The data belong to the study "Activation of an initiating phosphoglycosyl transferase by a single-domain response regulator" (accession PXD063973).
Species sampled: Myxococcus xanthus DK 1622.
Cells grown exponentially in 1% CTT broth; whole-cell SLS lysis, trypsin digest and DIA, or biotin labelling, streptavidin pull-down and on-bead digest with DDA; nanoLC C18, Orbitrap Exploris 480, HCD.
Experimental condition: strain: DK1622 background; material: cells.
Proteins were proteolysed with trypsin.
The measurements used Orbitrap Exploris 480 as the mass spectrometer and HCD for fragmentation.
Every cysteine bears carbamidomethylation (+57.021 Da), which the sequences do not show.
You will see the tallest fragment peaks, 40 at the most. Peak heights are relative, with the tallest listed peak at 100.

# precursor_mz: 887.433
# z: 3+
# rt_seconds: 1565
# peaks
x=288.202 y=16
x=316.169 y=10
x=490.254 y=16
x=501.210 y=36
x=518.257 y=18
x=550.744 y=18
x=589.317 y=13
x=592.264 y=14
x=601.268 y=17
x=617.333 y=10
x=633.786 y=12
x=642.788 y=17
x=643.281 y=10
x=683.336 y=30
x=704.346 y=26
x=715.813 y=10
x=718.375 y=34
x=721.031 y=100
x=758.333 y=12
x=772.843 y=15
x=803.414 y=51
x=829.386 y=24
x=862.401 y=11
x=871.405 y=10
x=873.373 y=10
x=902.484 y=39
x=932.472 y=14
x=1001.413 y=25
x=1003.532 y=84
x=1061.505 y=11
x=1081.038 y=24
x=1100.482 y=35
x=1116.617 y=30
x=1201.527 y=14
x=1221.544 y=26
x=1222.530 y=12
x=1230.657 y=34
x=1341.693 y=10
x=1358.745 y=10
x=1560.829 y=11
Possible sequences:
- M[+15.9949]PGHYGVDQVTTQNLTVVDVDVEK (prob. 0.98)
PTMs: oxidation on M1; Explained intensity: 60%; Backbone bonds with an ion: 12 of 23; Taxon: Myxococcus xanthus; Measured neutral mass: 2659.277 Da; Order not shown by the fragments: M1-V7, D8-Q9, T12-Q13, D21-K24
Explained peaks:
490.254 y4
589.317 y5
704.346 y6
803.414 y7
902.484 y8
1003.532 y9
1116.617 y10
1230.657 y11
758.333 b7
1001.413 b9
501.210 b9++
1100.482 b10
550.744 b10++
1201.527 b11
601.268 b11++
772.843 b14++
829.386 b15++
1341.693 y12-NH3
592.264 b11-H2O++
642.788 b12-H2O++
643.281 b12-NH3++
871.405 b16-NH3++